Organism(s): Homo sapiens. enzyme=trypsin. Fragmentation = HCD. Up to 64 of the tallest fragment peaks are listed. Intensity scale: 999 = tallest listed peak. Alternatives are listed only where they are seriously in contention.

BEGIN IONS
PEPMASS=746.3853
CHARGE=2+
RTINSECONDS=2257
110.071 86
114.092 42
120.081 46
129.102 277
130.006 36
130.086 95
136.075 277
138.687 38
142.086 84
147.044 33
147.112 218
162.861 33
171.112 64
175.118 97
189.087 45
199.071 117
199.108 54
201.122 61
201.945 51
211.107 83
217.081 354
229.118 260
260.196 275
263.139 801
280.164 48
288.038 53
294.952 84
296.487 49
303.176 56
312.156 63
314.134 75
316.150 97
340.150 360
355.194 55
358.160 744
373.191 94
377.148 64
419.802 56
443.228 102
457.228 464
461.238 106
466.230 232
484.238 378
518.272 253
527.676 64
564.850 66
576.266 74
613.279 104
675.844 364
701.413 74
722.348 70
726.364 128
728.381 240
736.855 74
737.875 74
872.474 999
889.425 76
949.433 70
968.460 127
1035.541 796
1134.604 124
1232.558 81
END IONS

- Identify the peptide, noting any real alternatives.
  * [Acetyl]-VSEVYPEKEELK [firm, 99%]

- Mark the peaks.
  147.112 = y1+ | 260.196 = y2+ | 872.474 = y7+ | 1035.541 = y8+ | 518.272 = y8++ | 1134.604 = y9+ | 675.844 = y11++ | 142.086 = b1+ | 229.118 = b2+ | 358.160 = b3+ | 457.228 = b4+ | 1232.558 = b10+ | 129.102 = y1-H2O+ | 130.086 = y1-NH3+ | 211.107 = b2-H2O+ | 340.150 = b3-H2O+ | 114.092 = a1+ | 201.122 = a2+ | 737.875 = parent-NH3++ | 189.087 = int(SE-CO) | 199.071 = int(SE-H2O) | 217.081 = int(SE) | 263.139 = int(VY) | 316.150 = int(SEV) | 355.194 = int(PEK) | 484.238 = int(PEKE) | 613.279 = int(PEKEE) | 726.364 = int(PEKEEL) | 136.075 = immonium Y

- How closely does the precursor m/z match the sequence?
  Theoretical m/z = 746.3825, thus error = +3.8 ppm.